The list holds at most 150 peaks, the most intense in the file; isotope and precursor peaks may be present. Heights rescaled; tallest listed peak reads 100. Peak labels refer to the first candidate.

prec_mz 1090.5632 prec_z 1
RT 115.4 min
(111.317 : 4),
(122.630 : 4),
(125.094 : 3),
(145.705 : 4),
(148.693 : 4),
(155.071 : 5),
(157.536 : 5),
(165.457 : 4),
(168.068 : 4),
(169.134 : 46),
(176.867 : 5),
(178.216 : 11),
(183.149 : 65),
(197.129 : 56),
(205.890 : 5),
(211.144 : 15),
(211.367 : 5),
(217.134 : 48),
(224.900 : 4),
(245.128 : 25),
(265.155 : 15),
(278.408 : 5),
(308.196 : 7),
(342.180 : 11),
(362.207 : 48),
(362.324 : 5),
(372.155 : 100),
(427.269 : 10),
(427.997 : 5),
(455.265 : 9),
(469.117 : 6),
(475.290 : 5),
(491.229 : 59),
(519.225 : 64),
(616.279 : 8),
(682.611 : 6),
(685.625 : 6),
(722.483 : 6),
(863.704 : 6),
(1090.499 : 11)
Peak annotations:
265.155,y2 +VF
362.207,y3 +P
475.290,y4 +L
372.155,b3 +[Gln->pyro-Glu]-QYP
519.225,b4 +F
616.279,b5 +P
491.229,a4
308.196,PLP internal
342.180,PFP internal
455.265,PFPL internal
Top candidate: [Gln->pyro-Glu]-QYPFPLPVF [0.99]
Mods: cyclisation to pyroglutamate on the N-terminus; Molecular formula: C58H75N9O12; Intensity explained: 46%; Cleavages seen: 5 of 8; From protein: H/ACA ribonucleoprotein complex non-core subunit NAF1 (NAF1, Q96HR8); Protein positions: 421-429; Species: Homo sapiens; Precursor neutral mass: 1089.556 Da; Stretches of unproven order: Q1-P3, V8-F9

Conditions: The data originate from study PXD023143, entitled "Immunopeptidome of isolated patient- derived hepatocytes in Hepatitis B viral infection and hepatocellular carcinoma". Taxon: Homo sapiens. Recorded for this sample: extract: HLA-I bound peptides (immunoprecipitation). No protease digestion was performed before the peptides were measured. Mass spectrometer: Orbitrap Fusion Lumos. Fragmentation method: HCD.